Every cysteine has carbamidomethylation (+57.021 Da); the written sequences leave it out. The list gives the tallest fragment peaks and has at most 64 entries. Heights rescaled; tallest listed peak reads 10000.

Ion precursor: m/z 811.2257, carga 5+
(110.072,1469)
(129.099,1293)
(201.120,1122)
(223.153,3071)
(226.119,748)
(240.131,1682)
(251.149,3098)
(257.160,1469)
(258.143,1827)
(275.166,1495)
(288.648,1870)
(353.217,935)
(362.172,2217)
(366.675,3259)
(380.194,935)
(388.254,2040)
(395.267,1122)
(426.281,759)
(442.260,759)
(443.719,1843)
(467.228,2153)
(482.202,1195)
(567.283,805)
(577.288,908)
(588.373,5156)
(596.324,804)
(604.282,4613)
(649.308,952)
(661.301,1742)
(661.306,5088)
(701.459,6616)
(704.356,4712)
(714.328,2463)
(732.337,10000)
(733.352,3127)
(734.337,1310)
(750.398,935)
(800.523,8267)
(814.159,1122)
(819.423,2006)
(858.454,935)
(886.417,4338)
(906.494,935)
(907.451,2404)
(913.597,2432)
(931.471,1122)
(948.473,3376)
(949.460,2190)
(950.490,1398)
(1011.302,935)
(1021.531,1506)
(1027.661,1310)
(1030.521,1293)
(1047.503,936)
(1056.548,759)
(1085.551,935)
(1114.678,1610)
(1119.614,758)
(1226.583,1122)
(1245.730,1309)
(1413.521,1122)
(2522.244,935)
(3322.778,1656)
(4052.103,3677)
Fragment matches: 110.07: immonium H, 223.15: a2, 226.12: int. GAP, 251.15: b2, 257.16: y2-H2O, 258.14: y2-NH3, 366.68: b7^2, 380.19: b3, 388.25: y3, 443.72: b9^2, 467.23: b4, 588.37: y5, 604.28: b5, 661.31: b6, 701.46: y6, 714.33: b7-H2O, 732.34: b7, 750.40: b15^2, 800.52: y7, 886.42: b9, 913.60: y8, 1027.66: y9, 1114.68: y10, 1245.73: y11, 4052.10: precursor
Assignment: HLESHGAPGPSTSLKENQHLDSQKLDMSNIVLSLIQK
Certainty: fairly high
PTMs: none | Formula: C174H287N51O58S | Calculated monoisotopic mass: 4051.0797 Da | Bond coverage: 16 of 36 | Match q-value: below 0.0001 | Organism: Sus scrofa | Precursor neutral mass: 4051.092 Da | Order not fixed by the main ion series: H1-L2, P8-G9, P10-K15, E16-D26, S33-L34, I35-K37

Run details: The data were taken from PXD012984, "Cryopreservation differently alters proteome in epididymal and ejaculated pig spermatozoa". Taxonomy: Sus scrofa domesticus. The study compares the proteome of fresh and frozen-thawed boar spermatozoa taken from the cauda epididymis and from the ejaculate of the same boars, which differ in how well they survive freezing. Four sperm sources (fresh and frozen-thawed, epididymal and ejaculated) were quantified by SWATH with three technical replicates each. Conditions of this sample: material: spermatozoa. The proteins underwent trypsin digestion. MS used: TripleTOF 5600.